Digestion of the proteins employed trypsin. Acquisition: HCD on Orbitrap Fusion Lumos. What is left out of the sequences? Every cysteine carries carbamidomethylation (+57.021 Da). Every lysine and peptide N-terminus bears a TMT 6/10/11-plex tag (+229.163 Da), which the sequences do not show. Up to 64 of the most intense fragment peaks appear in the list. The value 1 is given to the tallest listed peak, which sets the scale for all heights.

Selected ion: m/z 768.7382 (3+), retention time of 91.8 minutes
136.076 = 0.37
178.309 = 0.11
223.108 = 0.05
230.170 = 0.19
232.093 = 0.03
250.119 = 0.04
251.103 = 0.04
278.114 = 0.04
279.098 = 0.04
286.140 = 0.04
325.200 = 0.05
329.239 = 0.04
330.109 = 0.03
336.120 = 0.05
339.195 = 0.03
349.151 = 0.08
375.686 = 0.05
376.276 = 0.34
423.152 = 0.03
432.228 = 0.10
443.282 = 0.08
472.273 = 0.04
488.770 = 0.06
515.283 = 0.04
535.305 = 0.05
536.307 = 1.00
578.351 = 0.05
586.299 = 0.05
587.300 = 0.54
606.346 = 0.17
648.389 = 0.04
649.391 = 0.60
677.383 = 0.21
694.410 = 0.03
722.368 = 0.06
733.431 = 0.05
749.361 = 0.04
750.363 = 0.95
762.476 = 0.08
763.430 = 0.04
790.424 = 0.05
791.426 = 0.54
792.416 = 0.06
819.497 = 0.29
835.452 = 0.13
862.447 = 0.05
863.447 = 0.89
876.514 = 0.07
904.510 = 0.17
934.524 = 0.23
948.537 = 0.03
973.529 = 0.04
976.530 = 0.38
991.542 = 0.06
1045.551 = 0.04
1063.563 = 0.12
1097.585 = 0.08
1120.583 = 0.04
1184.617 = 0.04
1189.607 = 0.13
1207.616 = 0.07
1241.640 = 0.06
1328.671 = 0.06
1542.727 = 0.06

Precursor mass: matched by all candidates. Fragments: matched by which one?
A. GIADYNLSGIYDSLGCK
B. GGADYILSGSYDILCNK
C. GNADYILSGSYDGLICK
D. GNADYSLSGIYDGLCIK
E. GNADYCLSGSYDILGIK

Choice C, GNADYILSGSYDGLICK.

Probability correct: 0.99
Fragment matches:
136.076: Imm-Y
223.108: int. SY-CO
230.170: cleaved tag
232.093: int. SGS
251.103: int. SY
279.098: int. DY
286.140: int. DGL
325.200: y3(2+)
336.120: int. YDG
376.276: y1
423.152: int. GSYD
472.273: b3
536.307: y2
587.300: b4
649.391: y3
722.368: a5
750.363: b5
762.476: y4
819.497: y5
835.452: a6
863.447: b6
934.524: y6
948.537: a7
976.530: b7
1045.551: b8-H2O
1063.563: b8
1097.585: y7
1120.583: b9
1184.617: y8
1189.607: b10-H2O
1207.616: b10
1241.640: y9
1328.671: y10
1542.727: b13